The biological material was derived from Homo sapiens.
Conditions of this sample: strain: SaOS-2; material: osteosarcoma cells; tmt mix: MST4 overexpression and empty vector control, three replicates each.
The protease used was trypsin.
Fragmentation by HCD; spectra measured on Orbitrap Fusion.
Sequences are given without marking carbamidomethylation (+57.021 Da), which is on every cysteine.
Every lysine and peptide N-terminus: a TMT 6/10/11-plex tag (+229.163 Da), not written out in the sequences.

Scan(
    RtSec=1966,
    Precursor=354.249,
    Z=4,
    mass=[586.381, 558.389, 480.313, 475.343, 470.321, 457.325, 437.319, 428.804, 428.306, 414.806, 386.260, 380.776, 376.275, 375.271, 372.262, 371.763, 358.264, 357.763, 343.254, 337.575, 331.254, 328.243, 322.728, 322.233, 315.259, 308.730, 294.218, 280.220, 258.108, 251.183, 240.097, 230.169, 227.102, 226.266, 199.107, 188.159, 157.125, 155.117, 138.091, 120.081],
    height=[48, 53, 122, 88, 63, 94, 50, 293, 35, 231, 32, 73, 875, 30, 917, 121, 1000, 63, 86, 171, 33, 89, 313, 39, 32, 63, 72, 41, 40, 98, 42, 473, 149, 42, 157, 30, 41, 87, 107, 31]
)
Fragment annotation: {"y1+": 376.275, "y2+": 475.343, "b1++": 294.218, "b2++": 322.728, "b3++": 372.262, "b4++": 428.804, "b5++": 470.321, "y1-H2O+": 358.264, "cleaved tag": 230.169}
Best candidate: KGVIT[-18.0106]VK (confidence 90%)
Modifications: dehydration on T5; Calculated mass: 1412.9688 Da; Share of listed intensity explained: 64%; Taxon: Homo sapiens